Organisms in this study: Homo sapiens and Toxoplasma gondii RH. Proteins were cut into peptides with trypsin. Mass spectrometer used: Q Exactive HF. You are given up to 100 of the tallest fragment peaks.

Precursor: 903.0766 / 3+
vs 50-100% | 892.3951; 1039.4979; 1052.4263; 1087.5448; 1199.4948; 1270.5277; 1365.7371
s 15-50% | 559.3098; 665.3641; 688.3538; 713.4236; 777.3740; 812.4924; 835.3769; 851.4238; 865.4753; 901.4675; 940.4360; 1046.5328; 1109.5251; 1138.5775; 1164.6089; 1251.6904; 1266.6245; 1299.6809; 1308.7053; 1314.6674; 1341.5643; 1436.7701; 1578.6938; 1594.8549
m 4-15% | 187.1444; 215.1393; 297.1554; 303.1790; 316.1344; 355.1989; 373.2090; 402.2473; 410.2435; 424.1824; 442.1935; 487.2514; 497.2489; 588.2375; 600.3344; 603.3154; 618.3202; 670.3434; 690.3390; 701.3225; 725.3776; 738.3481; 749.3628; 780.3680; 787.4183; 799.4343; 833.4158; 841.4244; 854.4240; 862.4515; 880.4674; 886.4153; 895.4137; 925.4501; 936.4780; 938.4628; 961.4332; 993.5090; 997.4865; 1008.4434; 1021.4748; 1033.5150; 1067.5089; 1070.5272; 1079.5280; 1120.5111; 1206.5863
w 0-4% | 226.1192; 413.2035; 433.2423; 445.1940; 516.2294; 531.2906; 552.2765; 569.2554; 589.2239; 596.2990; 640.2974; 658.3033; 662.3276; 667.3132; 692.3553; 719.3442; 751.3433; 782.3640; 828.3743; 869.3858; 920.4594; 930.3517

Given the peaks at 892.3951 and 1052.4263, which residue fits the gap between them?
Gap 160.0312: cysteine (C) with carbamidomethylation, residue mass 160.0306.

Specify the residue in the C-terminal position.
Arginine, written R.

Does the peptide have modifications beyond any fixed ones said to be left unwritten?
Yep: carbamidomethylation on C18 and carbamidomethylation on C21.

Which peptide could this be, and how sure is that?
ADPSAPQAISIDEAAAFC[+57.0215]GGC[+57.0215]SEVAGR (0.99)

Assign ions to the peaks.
297.1554 (internal APQ), 303.1790 (y3), 402.2473 (y4), 410.2435 (internal PQAI), 424.1824 (b5-H2O), 442.1935 (b5), 445.1940 (internal SIDE), 531.2906 (y5), 552.2765 (internal PSAPQA), 618.3202 (y6), 667.3132 (b7), 738.3481 (b8), 833.4158 (b9-H2O), 835.3769 (y8), 851.4238 (b9), 892.3951 (y9), 920.4594 (b10-H2O), 938.4628 (b10), 1033.5150 (b11-H2O), 1052.4263 (y10), 1199.4948 (y11), 1270.5277 (y12), 1341.5643 (y13)

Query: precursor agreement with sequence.
Computed m/z 903.0744, giving +2.4 ppm error.